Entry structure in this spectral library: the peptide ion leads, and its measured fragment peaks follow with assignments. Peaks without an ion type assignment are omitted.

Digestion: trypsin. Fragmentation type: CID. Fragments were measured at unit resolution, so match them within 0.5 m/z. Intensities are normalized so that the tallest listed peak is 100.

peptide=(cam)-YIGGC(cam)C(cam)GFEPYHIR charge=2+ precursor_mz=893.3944
306.18 (int. 21) (a2);
334.06 (int. 7) (b2);
391.12 (int. 4) (b3);
425.27 (int. 13) (y3);
448.06 (int. 8) (b4);
580.28 (int. 4) (a5);
608.16 (int. 4) (b5);
685.32 (int. 100) (y5);
686.26 (int. 55) (y5 iso1);
726.92 (int. 54) (y12 2+);
768.21 (int. 9) (b6);
783.49 (int. 18) (y13 2+);
814.32 (int. 27) (y6);
972.36 (int. 6) (b8);
1018.40 (int. 16) (y8);
1019.36 (int. 11) (y8 iso1);
1101.26 (int. 18) (b9);
1102.29 (int. 15) (b9 iso1);
1178.42 (int. 10) (y9);
1179.44 (int. 9) (y9 iso1);
1395.45 (int. 5) (y11);
1452.59 (int. 35) (y12);
1453.51 (int. 34) (y12 iso1)
Conf.: strong, 85%